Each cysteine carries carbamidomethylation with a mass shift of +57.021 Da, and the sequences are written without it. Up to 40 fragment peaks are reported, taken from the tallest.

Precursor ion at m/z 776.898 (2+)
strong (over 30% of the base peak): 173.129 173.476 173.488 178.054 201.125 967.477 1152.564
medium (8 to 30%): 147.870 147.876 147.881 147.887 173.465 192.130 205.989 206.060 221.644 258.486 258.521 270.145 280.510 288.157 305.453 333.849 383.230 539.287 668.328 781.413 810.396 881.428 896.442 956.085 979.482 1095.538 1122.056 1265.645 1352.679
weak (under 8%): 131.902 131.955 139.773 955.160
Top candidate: TVSLGQADIETYQK
Match confidence: very strong, 99%
PTMs: none
Calculated mass: 1551.7781 Da
Bonds covered: 9 of 13
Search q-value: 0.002
Protein match: Uncharacterized protein (DVU_0266, Q72FE8)
Residues: 150-163
Organism: Nitratidesulfovibrio vulgaris
Measured neutral mass: 1551.781 Da
Termini: one end was not made by the enzyme
Peak labels: a2 at 173.129, y10 at 1152.564, b2 at 201.125, y8 at 967.477, b3 at 288.157, y7 at 896.442, y12 at 1352.679, y5 at 668.328, y9 at 1095.538, y4 at 539.287, y6 at 781.413, b3-H2O at 270.145, b4-H2O at 383.230, y11 at 1265.645

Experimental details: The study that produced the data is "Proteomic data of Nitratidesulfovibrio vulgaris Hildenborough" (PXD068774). Sample species: Nitratidesulfovibrio vulgaris str. Hildenborough. The sample: strain: Hildenborough DSM 644; material: whole cell pellet; treatment: no sulfamethoxazole; dose: 0 µM; medium: hydrogen, acetate, sulfate; time: day 31, late stationary phase; extract: tryptic digest of crude extract. Peptides were produced with trypsin as the protease. Mass spectrometer: Orbitrap Fusion. Fragmentation method: HCD.